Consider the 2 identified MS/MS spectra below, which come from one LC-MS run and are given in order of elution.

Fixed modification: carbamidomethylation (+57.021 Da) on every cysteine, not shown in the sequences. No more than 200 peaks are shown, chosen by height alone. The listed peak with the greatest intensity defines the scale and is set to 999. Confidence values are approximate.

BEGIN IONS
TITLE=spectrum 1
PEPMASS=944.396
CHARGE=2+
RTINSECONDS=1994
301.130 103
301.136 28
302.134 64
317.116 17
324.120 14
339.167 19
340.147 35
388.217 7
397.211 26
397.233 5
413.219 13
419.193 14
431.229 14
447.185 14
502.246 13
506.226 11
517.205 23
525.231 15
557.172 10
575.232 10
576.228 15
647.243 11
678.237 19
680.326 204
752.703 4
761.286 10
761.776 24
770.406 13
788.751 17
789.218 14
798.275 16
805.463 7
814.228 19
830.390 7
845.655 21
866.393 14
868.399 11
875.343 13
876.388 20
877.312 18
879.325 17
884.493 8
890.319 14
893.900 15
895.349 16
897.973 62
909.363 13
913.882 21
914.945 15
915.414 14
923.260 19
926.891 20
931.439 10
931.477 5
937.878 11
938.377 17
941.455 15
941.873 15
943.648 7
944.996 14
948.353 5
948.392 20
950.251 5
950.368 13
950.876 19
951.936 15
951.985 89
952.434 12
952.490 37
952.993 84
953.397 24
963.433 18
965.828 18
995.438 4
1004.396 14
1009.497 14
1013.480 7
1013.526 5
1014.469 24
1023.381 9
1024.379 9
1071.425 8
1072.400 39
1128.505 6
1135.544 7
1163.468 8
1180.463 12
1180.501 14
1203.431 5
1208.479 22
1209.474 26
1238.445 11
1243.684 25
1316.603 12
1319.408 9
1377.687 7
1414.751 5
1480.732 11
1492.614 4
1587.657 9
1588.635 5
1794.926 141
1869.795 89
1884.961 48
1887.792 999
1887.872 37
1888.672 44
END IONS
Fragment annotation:
397.21,y3 +YSK
680.33,y6 +PGE
866.39,y7 +W
1013.48,y8 +F
1128.51,y9 +D
1587.66,y14
301.13,b2 +HY
517.21,b4 +TD
1208.48,b10
1004.40,b9-H2O
1887.79,prec
1209.47,b10 isotope
Proposed sequence: HYTDGGEDFWPGEYSK (high)

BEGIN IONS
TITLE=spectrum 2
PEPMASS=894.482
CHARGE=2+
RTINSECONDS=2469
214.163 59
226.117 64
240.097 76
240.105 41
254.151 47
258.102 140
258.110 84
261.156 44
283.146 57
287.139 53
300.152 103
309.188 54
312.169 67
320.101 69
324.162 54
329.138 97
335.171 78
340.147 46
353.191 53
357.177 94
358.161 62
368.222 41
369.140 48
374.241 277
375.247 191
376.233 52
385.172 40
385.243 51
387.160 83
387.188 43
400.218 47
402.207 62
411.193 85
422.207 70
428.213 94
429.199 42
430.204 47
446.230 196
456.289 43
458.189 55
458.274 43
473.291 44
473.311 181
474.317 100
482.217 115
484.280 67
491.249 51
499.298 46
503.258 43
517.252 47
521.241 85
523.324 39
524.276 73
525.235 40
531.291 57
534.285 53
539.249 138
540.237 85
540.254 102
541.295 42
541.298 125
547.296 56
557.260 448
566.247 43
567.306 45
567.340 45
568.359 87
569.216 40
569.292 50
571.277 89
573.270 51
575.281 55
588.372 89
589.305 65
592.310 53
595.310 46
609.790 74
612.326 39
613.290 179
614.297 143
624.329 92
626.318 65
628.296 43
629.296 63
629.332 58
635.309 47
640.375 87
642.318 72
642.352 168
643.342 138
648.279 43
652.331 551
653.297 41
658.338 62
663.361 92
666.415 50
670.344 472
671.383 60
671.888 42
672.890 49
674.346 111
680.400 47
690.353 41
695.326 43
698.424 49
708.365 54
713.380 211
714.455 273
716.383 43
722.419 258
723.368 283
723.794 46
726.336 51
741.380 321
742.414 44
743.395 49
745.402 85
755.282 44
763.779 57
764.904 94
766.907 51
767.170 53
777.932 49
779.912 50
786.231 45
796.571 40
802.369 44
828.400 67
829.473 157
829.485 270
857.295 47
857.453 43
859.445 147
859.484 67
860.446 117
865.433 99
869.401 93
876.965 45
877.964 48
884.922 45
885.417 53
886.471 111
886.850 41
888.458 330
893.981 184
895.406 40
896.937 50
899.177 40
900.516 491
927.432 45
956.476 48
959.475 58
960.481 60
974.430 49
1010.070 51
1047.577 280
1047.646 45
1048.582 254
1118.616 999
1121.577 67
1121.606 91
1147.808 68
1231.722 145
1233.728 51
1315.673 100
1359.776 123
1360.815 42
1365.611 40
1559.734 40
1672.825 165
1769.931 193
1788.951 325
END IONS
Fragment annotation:
261.16,y2 +NK
374.24,y3 +L
473.31,y4 +V
714.46,y6 +QI
829.47,y7 +D
900.52,y8 +A
1047.58,y9 +F
1118.62,y10 +A
1231.72,y11 +I
1359.78,y12 +Q
680.40,y12++
300.15,b3 +EAV
429.20,b4 +E
557.26,b5 +Q
670.34,b6 +I
741.38,b7 +A
888.46,b8 +F
959.48,b9 +A
1315.67,b12 +DQI
456.29,y4-NH3
671.38,y12-H2O++
411.19,b4-H2O
539.25,b5-H2O
540.24,b5-NH3
652.33,b6-H2O
723.37,b7-H2O
642.35,a6
713.38,a7
240.10,int EQ-H2O
258.11,int EQ
357.18,int VEQ
428.21,int AVEQ
474.32,y4 isotope
540.25,b5-H2O isotope
671.89,y12-H2O++ isotope
960.48,b9 isotope
1048.58,y9 isotope
Proposed sequence: EAVEQIAFADQIVLNK (very high)

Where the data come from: Sample organism: Caulobacter vibrioides NA1000. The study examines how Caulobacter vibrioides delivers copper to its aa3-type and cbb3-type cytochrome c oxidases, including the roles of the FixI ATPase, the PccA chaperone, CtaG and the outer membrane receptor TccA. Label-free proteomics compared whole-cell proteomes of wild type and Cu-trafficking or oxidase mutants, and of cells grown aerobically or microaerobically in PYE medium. Experimental condition: strain: NA1000; material: whole cells. Proteins were cut into peptides with trypsin. The instrument in this experiment was timsTOF Pro.